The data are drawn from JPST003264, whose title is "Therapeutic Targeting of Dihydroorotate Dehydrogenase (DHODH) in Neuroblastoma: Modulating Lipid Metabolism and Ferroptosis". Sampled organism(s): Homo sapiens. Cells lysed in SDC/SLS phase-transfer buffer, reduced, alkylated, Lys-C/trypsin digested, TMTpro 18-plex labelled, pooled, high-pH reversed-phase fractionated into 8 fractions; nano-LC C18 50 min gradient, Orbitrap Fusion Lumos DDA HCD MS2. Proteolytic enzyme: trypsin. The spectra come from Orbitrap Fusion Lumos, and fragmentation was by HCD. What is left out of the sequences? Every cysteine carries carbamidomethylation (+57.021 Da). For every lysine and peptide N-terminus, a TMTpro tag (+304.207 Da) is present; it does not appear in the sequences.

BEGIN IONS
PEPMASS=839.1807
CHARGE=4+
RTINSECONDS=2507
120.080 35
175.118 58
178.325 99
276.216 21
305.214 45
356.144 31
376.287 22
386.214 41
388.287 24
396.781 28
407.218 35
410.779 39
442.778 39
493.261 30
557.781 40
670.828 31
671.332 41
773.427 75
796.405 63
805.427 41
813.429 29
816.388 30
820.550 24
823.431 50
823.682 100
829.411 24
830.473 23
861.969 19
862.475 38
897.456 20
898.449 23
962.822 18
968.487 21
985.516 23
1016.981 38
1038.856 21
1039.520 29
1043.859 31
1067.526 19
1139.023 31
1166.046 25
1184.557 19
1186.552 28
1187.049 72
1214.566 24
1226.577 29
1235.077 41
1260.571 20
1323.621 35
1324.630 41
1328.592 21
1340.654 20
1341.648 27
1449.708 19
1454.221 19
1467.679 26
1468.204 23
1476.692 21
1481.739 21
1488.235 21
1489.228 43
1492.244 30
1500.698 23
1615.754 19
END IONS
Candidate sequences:
1. M[+15.9949]KPPGGESSNLFGSPEEATPSSRPNR, probability 0.85
Modified residues: oxidation on M1
Precursor error: -0.9 ppm
Cleavages seen: 11 of 25
Organism: Homo sapiens
Neutral mass: 3352.694 Da
Peak identities: y23++ at 1187.049, y7-NH3 at 796.405, y1 at 175.118, intact tag at 305.214, y12-NH3 iso1 at 1324.630, b10++ at 805.427, y3 at 386.214, y12++ iso1 at 671.332, y10++ at 557.781, b2++ at 442.778, y19++ at 1016.981, b11++ iso1 at 862.475, immonium F at 120.080, y7++ at 407.218, y12-NH3 at 1323.621, internal-PEE at 356.144, y12++ at 670.828, y9++ at 493.261, y15++ at 816.388, y11-NH3 at 1226.577, y7 at 813.429, y12 iso1 at 1341.648, y14-NH3 at 1467.679, b2-CH4SO at 820.550, y9 at 985.516, y9-NH3 at 968.487, y12 at 1340.654, y8-NH3 at 897.456, b11++ at 861.969